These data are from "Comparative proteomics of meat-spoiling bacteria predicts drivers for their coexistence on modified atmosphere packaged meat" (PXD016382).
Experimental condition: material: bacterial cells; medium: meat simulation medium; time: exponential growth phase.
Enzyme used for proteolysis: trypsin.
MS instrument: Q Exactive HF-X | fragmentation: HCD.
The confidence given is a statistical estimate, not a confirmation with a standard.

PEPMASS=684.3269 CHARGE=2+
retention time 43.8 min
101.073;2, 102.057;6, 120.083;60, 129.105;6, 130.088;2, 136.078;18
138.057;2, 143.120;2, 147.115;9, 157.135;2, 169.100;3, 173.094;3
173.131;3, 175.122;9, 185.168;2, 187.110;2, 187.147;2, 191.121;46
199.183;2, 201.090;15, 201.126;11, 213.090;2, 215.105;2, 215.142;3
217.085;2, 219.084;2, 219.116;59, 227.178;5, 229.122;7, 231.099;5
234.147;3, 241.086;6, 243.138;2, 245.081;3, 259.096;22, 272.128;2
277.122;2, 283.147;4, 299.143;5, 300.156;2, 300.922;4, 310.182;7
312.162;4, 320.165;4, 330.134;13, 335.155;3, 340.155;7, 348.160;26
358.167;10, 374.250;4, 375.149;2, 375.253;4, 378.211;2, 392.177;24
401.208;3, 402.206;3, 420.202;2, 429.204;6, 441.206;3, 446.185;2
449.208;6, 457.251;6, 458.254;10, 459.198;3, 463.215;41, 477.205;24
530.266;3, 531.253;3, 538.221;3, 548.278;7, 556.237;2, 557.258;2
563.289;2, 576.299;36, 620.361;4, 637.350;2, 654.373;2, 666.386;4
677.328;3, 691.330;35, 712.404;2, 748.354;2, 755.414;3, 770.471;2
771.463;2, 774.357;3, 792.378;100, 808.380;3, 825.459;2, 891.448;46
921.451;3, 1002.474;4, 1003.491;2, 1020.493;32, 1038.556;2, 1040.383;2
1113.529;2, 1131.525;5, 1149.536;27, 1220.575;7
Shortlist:
* FAEEVTDIAGC(cam)R (99%)
Modifications: carbamidomethylation on C11; Molecular formula: C57H90N16O21S; Monoisotopic mass: 1366.6187 Da; Mass error: +15.0 ppm; Intensity explained: 78%; From protein: GTP diphosphokinase (relP, A0A1D2LK92); Taxon: Brochothrix thermosphacta
Assignments: 102.057 -> immonium E, 120.083 -> immonium F, 173.094 -> AE-CO internal, 173.131 -> VT-CO internal, 175.122 -> y1, 191.121 -> a2, 201.090 -> AE internal, 201.126 -> VT internal, 217.085 -> TD internal, 219.116 -> b2, 229.122 -> EV internal, 231.099 -> EE-CO internal, 241.086 -> EE-H2O internal, 259.096 -> EE internal, 320.165 -> a3, 330.134 -> AEE internal, 335.155 -> y2, 340.155 -> EEV-H2O internal, 348.160 -> b3, 358.167 -> EEV internal, 375.149 -> y3-NH3, 392.177 -> y3, 401.208 -> TDIA internal, 429.204 -> AEEV internal, 446.185 -> y4-NH3, 449.208 -> a4, 459.198 -> b4-H2O, 463.215 -> y4, 477.205 -> b4, 576.299 -> y5, 677.328 -> b6, 691.330 -> y6, 792.378 -> y7, 891.448 -> y8, 1002.474 -> y9-H2O, 1020.493 -> y9, 1131.525 -> y10-H2O, 1149.536 -> y10, 1220.575 -> y11